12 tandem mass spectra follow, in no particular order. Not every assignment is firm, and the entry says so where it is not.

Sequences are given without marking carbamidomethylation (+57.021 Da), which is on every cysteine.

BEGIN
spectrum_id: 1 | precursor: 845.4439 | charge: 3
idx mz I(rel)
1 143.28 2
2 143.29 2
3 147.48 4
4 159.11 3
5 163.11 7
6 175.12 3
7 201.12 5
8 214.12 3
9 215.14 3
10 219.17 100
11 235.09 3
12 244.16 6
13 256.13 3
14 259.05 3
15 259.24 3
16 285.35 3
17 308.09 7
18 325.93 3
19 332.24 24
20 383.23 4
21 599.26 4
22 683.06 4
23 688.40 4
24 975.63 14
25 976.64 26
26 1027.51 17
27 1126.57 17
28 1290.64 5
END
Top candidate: no reliable match

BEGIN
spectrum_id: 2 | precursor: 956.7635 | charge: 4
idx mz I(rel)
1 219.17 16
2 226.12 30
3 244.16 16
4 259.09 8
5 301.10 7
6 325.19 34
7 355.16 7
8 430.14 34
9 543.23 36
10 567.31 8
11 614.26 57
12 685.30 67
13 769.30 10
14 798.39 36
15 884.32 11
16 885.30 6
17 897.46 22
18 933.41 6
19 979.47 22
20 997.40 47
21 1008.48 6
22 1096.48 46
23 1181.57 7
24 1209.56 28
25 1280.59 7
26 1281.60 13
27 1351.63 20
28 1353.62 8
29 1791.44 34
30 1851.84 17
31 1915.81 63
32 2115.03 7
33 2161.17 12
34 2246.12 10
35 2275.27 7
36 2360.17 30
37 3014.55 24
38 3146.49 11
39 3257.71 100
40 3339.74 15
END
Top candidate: LEPQVPEQWAELELIVQRPGPVPAHSLCGHLVPK [low, 60%]
Peaks accounted for: {"244.16": "y2", "325.19": "int. PQV", "355.16": "int. EPQ", "567.31": "b5", "1791.44": "y32++", "2275.27": "y21", "3014.55": "b27", "3257.71": "y29", "3339.74": "y30-NH3"}

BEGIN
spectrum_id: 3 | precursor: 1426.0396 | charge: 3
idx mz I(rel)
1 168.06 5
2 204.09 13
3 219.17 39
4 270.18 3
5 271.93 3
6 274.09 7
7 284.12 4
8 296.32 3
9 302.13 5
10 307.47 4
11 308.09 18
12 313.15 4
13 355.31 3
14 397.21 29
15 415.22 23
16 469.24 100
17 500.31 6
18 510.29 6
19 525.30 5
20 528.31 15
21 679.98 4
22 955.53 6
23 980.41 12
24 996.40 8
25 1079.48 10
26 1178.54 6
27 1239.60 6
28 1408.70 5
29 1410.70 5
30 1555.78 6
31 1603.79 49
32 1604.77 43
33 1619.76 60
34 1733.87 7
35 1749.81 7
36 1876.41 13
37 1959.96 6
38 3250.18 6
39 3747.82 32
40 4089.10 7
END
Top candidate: EATLIPSSRPPASDFM(+15.99)SSSLLIDIQPNTLVVSADQEMSGR [low, 60%]
Peaks accounted for: {"284.12": "b3-H2O", "302.13": "b3", "313.15": "int. PNT", "397.21": "b4-H2O", "415.22": "b4", "500.31": "a5", "510.29": "b5-H2O", "525.30": "int. PNTLV", "528.31": "b5", "955.53": "b9", "980.41": "y9", "1079.48": "y10", "1178.54": "y11", "1603.79": "y15", "1959.96": "y18"}

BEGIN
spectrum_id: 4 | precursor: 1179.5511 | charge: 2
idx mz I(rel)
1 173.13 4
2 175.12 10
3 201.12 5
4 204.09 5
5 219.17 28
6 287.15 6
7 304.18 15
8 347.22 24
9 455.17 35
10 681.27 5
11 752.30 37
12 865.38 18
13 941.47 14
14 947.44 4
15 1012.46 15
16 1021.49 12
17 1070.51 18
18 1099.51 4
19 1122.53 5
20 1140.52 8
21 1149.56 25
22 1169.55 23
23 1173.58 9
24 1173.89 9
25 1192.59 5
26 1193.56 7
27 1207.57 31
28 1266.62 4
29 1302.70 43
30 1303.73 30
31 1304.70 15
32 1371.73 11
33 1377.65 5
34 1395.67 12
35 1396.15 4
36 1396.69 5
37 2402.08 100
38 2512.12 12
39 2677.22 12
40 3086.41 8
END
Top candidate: unidentified

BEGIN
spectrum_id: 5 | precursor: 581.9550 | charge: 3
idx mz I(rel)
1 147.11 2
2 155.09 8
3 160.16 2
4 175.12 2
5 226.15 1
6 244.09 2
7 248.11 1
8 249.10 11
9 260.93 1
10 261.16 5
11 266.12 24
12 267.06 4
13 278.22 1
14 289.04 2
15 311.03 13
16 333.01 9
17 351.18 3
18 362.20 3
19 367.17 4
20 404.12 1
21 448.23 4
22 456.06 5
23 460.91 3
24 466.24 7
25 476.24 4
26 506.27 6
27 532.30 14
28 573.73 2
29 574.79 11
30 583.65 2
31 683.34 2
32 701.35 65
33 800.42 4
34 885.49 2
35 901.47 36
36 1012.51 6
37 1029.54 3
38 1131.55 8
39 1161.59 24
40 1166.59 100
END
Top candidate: unknown

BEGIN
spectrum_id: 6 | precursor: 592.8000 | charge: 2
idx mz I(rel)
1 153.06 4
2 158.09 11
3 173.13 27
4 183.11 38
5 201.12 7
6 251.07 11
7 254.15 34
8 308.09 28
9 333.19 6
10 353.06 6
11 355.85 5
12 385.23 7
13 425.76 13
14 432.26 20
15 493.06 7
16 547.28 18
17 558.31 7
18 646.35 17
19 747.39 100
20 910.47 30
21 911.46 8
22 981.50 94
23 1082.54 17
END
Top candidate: no peptide assigned

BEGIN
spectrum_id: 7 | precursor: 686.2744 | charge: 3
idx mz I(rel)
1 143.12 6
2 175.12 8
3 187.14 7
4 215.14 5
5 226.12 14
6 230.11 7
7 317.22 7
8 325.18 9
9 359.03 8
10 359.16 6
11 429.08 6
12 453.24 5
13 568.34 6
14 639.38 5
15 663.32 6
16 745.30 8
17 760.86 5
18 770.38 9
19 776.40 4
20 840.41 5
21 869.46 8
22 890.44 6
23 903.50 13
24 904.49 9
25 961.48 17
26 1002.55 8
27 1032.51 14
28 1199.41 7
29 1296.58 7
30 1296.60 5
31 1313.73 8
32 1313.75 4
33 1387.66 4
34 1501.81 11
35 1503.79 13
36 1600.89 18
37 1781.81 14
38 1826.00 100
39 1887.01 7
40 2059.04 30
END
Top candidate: none found

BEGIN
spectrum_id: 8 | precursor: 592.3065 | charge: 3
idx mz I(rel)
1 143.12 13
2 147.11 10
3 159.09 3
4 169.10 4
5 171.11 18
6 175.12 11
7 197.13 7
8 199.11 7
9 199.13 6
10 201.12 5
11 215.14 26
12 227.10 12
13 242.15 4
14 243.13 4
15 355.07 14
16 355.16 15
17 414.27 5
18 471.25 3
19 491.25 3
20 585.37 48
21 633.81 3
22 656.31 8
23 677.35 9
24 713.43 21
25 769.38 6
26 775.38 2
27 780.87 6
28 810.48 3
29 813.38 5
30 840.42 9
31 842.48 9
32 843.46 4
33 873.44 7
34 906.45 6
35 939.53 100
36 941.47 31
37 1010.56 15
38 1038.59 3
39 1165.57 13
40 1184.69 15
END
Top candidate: not identified

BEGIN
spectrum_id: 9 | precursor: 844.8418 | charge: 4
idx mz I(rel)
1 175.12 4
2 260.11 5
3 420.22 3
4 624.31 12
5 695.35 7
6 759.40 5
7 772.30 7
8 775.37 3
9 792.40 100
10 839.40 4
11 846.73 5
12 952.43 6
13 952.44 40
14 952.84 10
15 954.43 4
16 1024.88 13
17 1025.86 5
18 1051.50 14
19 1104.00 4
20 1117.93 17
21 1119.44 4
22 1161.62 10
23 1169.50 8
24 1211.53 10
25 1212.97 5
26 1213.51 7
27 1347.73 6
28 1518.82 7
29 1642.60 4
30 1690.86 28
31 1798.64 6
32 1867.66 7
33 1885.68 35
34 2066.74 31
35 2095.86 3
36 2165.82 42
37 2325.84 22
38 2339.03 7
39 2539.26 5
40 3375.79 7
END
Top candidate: no reliable match

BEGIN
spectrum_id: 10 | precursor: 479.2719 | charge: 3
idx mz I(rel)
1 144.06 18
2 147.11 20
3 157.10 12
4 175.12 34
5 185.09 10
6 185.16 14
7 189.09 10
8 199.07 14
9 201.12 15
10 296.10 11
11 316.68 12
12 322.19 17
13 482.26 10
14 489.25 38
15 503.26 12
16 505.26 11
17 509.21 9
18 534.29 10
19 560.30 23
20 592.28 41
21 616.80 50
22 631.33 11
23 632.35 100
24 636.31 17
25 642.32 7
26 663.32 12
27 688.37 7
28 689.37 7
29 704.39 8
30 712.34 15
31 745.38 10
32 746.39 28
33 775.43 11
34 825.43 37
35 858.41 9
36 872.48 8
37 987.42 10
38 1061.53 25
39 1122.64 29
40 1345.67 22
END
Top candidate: not identified

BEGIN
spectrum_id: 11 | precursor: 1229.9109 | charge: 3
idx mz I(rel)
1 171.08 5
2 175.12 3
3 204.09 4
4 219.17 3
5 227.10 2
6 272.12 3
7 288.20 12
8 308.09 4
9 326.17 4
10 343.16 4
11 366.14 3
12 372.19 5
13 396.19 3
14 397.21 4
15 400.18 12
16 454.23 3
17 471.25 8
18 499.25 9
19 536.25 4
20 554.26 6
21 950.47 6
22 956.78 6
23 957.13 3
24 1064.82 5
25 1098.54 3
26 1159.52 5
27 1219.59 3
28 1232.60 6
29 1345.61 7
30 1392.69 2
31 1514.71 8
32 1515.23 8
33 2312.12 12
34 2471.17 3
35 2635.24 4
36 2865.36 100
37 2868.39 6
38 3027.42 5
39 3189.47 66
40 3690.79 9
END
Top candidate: PPSGGSGLGGDGGGCGGGGSGGGGAPRREPVPFPSGSAGPGPR [very low, 30%]
Peaks accounted for: {"175.12": "y1", "396.19": "b5", "2635.24": "y29"}

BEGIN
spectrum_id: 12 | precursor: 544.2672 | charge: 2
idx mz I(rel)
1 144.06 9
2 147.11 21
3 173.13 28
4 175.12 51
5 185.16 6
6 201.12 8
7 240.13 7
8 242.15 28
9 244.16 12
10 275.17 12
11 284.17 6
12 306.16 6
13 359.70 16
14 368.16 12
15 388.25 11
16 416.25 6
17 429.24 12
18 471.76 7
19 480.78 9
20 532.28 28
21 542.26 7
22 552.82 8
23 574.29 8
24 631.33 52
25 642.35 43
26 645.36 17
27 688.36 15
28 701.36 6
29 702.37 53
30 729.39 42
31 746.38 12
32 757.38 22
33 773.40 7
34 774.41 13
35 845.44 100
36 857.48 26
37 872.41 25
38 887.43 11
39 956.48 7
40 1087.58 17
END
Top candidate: EANAAAAQWR [fairly high, 95%]
PTMs: none; Matched intensity: 22%
Peaks accounted for: {"175.12": "y1", "368.16": "b4-H2O", "631.33": "y5", "702.37": "y6", "773.40": "y7"}

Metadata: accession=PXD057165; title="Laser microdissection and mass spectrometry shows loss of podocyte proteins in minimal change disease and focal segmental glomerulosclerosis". Sampled organism(s): Homo sapiens. Digest: trypsin. The spectra were recorded on Q Exactive.